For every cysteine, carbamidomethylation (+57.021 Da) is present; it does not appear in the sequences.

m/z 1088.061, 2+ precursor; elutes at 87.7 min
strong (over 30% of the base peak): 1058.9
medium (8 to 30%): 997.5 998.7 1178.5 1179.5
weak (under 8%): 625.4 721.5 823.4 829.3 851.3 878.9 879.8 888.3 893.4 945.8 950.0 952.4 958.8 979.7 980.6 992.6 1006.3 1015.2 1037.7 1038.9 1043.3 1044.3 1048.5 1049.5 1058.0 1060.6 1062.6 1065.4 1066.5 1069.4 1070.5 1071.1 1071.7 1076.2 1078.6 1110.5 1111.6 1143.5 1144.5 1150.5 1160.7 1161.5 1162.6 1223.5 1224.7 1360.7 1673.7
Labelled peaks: y9 at 997.5, b10 at 1178.5, y9 M+1 at 998.7, b10 M+1 at 1179.5, y10 at 1110.5, b9 at 1065.4, b10-NH3 at 1161.5, b8 at 952.4, y10 M+1 at 1111.6, b10-NH3 M+1 at 1162.6, b9 M+1 at 1066.5
Best match: WVDENGNHLLPANNVELIK
Probability: 99%
Modifications: none; Molecular formula: C97H151N27O30; Explained intensity: 36%; Bonds covered: 3 of 18; From protein: Importin alpha re-exporter (CSE1, P33307); Taxon: Saccharomyces cerevisiae; Residues the ladder does not order: W1-H8, P11-K19

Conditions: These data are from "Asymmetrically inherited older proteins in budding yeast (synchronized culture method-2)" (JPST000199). Sample from Saccharomyces cerevisiae. Sample details: run type: fraction series; material: mother cells; time: one synchronized cell cycle from virgin G1 cells; fraction: 5. For digestion, trypsin was used. Instrument used: LTQ Orbitrap. The fragment scans are low resolution (about ±0.5 m/z).